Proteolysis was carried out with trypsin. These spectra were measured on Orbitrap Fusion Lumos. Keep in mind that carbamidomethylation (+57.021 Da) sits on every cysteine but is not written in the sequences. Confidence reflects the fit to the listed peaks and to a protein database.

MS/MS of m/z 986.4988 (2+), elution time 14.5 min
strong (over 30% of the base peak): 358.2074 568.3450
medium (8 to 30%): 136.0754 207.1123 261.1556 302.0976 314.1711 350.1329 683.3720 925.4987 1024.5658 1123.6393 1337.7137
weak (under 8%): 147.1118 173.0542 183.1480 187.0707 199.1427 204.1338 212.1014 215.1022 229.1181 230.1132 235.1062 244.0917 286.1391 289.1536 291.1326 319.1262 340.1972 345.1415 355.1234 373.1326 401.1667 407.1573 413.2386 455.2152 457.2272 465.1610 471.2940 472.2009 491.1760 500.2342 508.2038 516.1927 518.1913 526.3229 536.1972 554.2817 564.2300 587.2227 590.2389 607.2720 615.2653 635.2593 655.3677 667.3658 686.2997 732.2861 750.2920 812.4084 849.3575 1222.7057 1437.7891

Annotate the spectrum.
147.1118 y1 +K; 204.1338 y2 +G; 261.1556 y3 +G; 358.2074 y4 +P; 471.2940 y5 +L; 568.3450 y6 +P; 683.3720 y7 +D; 812.4084 y8 +E; 925.4987 y9 +L; 1024.5658 y10 +V; 1123.6393 y11 +V; 1222.7057 y12 +V; 1337.7137 y13 +D; 235.1062 b2 +YA; 350.1329 b3 +D; 407.1573 b4 +G; 536.1972 b5 +E; 635.2593 b6 +V; 750.2920 b7 +D; 849.3575 b8 +V; 340.1972 y4-H2O; 518.1913 b5-H2O; 732.2861 b7-H2O; 207.1123 a2; 508.2038 a5; 607.2720 a6; 173.0542 int. DG; 187.0707 int. AD; 199.1427 int. VV; 212.1014 int. PGG; 215.1022 int. VD; 229.1181 int. EV; 244.0917 int. ADG; 286.1391 int. GEV; 302.0976 int. DGE; 314.1711 int. VDV; 373.1326 int. ADGE; 401.1667 int. DGEV; 413.2386 int. VDVV; 455.2152 int. LEDP; 457.2272 int. VLED; 136.0754 imm(Y)

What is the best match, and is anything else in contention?
YADGEVDVVVLEDPLPGGK
Match probability: 99%

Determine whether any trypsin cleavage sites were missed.
None.

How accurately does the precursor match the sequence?
Theory gives m/z 986.4991; the error is then -0.3 ppm.

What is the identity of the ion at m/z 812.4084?
m/z 812.4084, ion y8, the last 8 residues (EDPLPGGK), charge 1+.

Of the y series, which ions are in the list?
y1, y2, y3, y4, y5, y6, y7, y8, y9, y10, y11, y12 and y13.